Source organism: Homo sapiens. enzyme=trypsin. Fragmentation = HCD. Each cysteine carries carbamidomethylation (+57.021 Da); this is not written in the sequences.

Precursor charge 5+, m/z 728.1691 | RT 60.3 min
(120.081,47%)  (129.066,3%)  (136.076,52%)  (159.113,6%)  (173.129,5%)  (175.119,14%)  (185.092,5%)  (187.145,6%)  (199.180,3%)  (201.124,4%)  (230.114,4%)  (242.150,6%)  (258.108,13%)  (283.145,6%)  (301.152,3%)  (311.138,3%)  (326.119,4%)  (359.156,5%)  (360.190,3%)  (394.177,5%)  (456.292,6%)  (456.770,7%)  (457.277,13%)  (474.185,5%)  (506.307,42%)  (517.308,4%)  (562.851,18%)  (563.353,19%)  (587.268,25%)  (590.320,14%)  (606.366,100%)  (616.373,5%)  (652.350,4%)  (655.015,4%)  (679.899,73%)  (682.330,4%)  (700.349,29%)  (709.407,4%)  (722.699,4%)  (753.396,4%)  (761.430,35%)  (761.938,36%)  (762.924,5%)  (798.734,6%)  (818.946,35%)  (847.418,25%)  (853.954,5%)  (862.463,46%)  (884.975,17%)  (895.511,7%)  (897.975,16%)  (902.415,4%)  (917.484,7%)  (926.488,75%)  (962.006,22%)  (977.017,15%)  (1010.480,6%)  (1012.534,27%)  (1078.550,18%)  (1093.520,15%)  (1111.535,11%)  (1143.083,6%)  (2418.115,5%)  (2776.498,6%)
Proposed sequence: DKDDILFYTLQEMTAGASDYFSLVSVNRPALR as its M+1 isotope [probable, 90%]
Mods: none
Matched intensity: 83%
Bonds covered: 21 of 31
Source protein: Cadherin-related family member 5 (CDHR5, Q9HBB8)
Residues: 155-186
Taxon: Homo sapiens
Measured neutral mass: 3635.809 Da (M+1 peak)
What each peak is:
  175.12 y1
  456.29 y4
  456.77 y8++
  506.31 y9++
  562.85 y10++
  606.37 y11++
  679.90 y12++
  761.43 y13++
  818.95 y14++
  862.46 y15++
  897.98 y16++
  926.49 y17++
  962.01 y18++
  1012.53 y19++
  359.16 b3
  474.19 b4
  587.27 b5
  700.35 b6
  847.42 b7
  1010.48 b8
  1111.54 b9
  709.41 y6-NH3
  895.51 y8-NH3
  853.95 y15-NH3++
  917.48 y17-H2O++
  1093.52 b9-H2O
  129.07 AG internal
  173.13 SL-CO internal
  201.12 SL internal
  230.11 TAG internal
  242.15 LQ internal
  258.11 QE internal
  283.15 FY-CO internal
  301.15 SVN internal
  311.14 FY internal
  120.08 Imm-F
  136.08 Imm-Y
  563.35 y10++ isotope
  761.94 y13++ isotope